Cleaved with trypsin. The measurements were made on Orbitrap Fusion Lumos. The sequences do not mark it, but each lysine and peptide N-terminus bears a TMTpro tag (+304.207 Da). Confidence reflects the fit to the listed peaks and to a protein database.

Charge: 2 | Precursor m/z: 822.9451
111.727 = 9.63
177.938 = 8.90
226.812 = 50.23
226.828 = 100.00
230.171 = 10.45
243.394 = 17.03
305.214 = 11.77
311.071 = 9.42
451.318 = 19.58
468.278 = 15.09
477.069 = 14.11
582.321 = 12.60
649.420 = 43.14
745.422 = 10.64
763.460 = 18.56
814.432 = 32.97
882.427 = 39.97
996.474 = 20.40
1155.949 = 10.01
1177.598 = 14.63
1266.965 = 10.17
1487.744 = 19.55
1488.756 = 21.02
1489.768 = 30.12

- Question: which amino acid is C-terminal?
  Lysine, i.e. K.

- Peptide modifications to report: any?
  None.

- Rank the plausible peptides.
  YNANDNPTK
Confidence: high, 99%

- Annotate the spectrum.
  [(451.318, "y1"), (649.420, "y3"), (763.460, "y4"), (1177.598, "y8"), (468.278, "b1"), (582.321, "b2"), (882.427, "b5"), (996.474, "b6"), (814.432, "parent-NH3++"), (305.214, "cleaved tag")]

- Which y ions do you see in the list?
  y1, y3, y4 and y8.